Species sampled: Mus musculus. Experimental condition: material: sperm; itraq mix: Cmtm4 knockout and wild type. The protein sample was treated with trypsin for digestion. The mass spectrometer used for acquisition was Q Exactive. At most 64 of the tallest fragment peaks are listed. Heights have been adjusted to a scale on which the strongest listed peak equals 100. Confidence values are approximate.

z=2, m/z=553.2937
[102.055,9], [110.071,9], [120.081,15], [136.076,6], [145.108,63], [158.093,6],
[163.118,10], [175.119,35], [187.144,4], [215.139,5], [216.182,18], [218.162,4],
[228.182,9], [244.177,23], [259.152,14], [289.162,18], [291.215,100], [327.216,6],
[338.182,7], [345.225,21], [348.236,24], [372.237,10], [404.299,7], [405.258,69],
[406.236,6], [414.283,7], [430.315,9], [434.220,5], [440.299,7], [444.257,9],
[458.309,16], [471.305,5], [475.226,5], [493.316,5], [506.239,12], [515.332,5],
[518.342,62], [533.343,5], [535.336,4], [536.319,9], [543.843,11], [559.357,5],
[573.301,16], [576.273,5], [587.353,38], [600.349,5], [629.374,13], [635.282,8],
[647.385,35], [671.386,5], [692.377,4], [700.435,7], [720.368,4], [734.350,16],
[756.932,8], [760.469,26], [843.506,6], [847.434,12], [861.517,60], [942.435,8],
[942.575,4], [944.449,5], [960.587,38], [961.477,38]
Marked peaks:
175.119 → y1 +R
506.239 → y4 +AME
635.282 → y5 +E
734.350 → y6 +V
847.434 → y7 +I
259.152 → b1 +(itraq4)-N
372.237 → b2 +I
471.305 → b3 +V
600.349 → b4 +E
671.386 → b5 +A
158.093 → y1-17
102.055 → immonium E
145.108 → cleaved tag
Peptide candidates:
#1 (itraq4)-NIVEAMER (confidence 90%)
PTMs: an iTRAQ 4-plex tag on the N-terminus | Chemical formula: C43[13C]3H80N13[15N]O15S | Precursor error: +0.8 ppm | Explained intensity: 19% | Bond coverage: 6 of 7 | Precursor neutral mass: 1104.573 Da | Residues whose order the peaks leave open: M6-E7